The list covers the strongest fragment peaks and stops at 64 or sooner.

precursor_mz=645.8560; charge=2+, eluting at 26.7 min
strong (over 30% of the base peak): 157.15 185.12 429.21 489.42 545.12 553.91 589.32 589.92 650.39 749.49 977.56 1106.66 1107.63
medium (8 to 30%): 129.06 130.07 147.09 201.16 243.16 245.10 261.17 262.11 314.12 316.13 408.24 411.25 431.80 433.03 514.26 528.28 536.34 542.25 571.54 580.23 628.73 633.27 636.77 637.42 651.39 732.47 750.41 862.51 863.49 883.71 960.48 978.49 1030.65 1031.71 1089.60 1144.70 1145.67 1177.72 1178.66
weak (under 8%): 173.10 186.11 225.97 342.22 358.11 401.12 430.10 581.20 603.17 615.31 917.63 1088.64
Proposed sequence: IAEDIVNKFNK
Confidence: almost certain
Formula: C58H95N15O18 | Bond coverage: 10 of 10 | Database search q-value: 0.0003 | Protein: Arginine repressor (argR, B8I3A2) | Position in protein: 136-146 | Precursor neutral mass: 1289.697 Da | Residues whose order the peaks leave open: none
Peak assignments:
129.06: y1-18
147.09: y1
157.15: a2
185.12: b2
243.16: y2-18
261.17: y2
314.12: b3
401.12: a4
408.24: y3
411.25: b4-18
429.21: b4
430.10: b4 iso1
431.80: y7^2
489.42: y8^2
514.26: a5
536.34: y4
542.25: b5
553.91: y9^2
589.32: y10^2
636.77: precursor-18^2
650.39: y5
651.39: y5 iso1
749.49: y6
750.41: y6 iso1
862.51: y7
863.49: y7 iso1
960.48: y8-17
977.56: y8
978.49: y8 iso1
1030.65: b9
1088.64: y9-18
1089.60: y9-17
1106.66: y9
1107.63: y9 iso1
1144.70: b10
1145.67: b10 iso1
1177.72: y10
1178.66: y10 iso1

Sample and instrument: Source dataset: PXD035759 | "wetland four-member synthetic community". Recorded for this sample: organism: Ruminiclostridium cellulolyticum + Desulfovibrio vulgaris + Methanospirillum hungatei + Methanosaeta concilii; strain: H10 + Hildenborough + JF-1 + GP6; material: cells (quad-culture cell pellet); medium: modified VM medium with 10 g/L cellulose. Proteins were cut into peptides with trypsin. Acquired on LTQ Orbitrap Elite with HCD. Expect fragment mass errors of up to 0.5 m/z.